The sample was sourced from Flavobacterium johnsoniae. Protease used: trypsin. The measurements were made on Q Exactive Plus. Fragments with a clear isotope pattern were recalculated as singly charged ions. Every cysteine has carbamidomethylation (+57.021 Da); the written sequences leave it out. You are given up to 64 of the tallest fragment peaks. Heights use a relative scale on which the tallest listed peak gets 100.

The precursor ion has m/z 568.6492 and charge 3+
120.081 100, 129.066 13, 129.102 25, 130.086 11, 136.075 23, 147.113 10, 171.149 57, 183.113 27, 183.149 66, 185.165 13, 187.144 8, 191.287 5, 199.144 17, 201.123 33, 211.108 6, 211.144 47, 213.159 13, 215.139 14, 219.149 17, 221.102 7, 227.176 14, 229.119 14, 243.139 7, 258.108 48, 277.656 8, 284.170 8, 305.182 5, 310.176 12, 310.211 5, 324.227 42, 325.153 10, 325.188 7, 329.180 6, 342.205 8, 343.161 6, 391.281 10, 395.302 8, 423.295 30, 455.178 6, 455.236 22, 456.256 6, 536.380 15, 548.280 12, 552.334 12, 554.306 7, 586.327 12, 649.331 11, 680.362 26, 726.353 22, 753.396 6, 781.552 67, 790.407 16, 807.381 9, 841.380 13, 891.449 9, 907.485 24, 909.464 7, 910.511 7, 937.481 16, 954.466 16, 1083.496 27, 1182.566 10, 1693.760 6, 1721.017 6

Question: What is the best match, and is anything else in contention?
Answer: VVPILVELDGDVNGHK
Reliability: very strong, 99%
Alternative assignments: none

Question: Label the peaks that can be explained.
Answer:
171.15: a2
324.23: internal-PIL
423.30: internal-VPIL
1083.50: y10
129.10: y1-H2O
455.24: y4
726.35: y7
199.14: b2
954.47: y9
841.38: y8
130.09: y1-NH3
1182.57: y11
147.11: y1
277.66: y5(2+)
284.17: y2
342.21: internal-LVE
554.31: y5
753.40: y14(2+)
310.21: internal-VPI

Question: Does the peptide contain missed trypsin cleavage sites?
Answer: None were missed.

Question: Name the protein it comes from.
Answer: Green fluorescent protein (GFP, P42212, Aequorea victoria), residues 11 to 26.

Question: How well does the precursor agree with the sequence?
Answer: By calculation the m/z is 568.6491, which means an error of +0.2 ppm.

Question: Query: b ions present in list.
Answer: b2.